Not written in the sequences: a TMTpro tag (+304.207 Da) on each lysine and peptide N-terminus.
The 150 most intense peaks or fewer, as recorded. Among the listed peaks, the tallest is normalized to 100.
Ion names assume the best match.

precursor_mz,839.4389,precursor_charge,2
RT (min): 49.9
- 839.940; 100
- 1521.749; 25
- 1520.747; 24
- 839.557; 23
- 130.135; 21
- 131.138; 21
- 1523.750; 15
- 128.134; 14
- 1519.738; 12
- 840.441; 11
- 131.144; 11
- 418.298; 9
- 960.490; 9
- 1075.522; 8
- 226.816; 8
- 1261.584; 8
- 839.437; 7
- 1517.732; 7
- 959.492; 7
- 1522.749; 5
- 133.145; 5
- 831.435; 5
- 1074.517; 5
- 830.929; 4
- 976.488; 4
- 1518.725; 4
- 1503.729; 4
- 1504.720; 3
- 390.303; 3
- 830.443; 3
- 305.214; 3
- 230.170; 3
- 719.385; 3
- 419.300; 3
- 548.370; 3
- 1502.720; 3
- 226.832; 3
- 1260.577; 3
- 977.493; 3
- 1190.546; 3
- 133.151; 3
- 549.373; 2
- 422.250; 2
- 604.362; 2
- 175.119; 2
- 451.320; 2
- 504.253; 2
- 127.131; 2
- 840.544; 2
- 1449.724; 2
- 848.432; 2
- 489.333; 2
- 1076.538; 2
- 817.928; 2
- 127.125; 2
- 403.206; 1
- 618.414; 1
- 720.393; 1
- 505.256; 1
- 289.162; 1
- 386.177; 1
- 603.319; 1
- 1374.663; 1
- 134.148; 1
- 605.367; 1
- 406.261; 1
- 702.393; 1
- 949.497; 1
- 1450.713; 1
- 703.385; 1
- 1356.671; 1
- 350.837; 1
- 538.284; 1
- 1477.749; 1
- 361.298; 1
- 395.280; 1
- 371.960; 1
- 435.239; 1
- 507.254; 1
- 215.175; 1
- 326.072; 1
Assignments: y1 (175.119), y3 (289.162), y4 (403.206), y5 (504.253), y6 (603.319), y7 (702.393), y8 (830.443), y9 (959.492), y10 (1074.517), y12 (1260.577), b1 (418.298), b2 (489.333), b3 (604.362), b4 (719.385), b5 (848.432), b6 (976.488), y4-NH3 (386.177), a1 (390.303), parent-NH3(2+) (830.929), parent(2+) (839.437), cleaved tag (305.214), tag reporter (127.125), tag reporter (127.131), tag reporter (128.134), tag reporter (130.135), tag reporter (131.138), tag reporter (131.144), tag reporter (133.145), tag reporter (133.151), tag reporter (134.148), b1 M+1 (419.300), y5 M+1 (505.256), b3 M+1 (605.367), b4 M+1 (720.393), parent-NH3(2+) M+1 (831.435), b6 M+1 (977.493)
Shortlist:
1) LADDEQVVTNGGR [99%]
Modifications: only the fixed ones
Calculated monoisotopic mass: 1676.8654 Da
Precursor mass error: -1.3 ppm
Explained intensity: 34%
Bond coverage: 11 of 12
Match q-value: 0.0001
Measured neutral mass: 1676.863 Da
Residues whose order the peaks leave open: none

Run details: Protein cleavage by trypsin. The instrument in this experiment was Orbitrap Fusion Lumos.